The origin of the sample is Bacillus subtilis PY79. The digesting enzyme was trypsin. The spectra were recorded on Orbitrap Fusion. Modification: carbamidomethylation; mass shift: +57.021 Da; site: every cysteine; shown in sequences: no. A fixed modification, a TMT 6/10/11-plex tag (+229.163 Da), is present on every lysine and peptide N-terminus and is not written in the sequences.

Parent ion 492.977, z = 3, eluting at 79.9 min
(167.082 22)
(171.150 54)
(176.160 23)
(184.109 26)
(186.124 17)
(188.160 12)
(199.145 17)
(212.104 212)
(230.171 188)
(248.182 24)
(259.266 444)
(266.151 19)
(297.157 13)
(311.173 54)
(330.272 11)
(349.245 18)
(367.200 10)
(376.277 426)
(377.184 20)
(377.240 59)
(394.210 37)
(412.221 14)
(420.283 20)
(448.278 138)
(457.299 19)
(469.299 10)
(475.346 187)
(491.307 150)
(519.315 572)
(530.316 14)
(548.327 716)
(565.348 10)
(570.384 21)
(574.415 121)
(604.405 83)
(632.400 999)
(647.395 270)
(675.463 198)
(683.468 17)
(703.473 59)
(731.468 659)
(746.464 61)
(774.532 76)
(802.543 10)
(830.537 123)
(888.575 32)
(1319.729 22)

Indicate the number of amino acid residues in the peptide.
10 amino acid residues.

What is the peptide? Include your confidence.
FAALVVVGDK
How sure: firm, 99%

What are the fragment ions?
b4 632.400
y3 548.327
b5 731.468
b3 519.315
y1 376.277
y4 647.395
cleaved tag 230.171
y2 491.307
b2 448.278
b6 830.537
a4 604.405
y5 746.464
b1 377.240
a5 703.473
internal-VV-CO 171.150
a2 420.283
y3-NH3++ 266.151
a1 349.245
internal-VV 199.145
y3-H2O 530.316
a6 802.543

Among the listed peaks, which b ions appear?
b1, b2, b3, b4, b5 and b6.

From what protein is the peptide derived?
Small ribosomal subunit protein uS5 (rpsE, P21467), residues 33 to 42.

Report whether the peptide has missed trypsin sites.
Missed cleavages: none.

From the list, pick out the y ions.
y1, y2, y3, y4 and y5.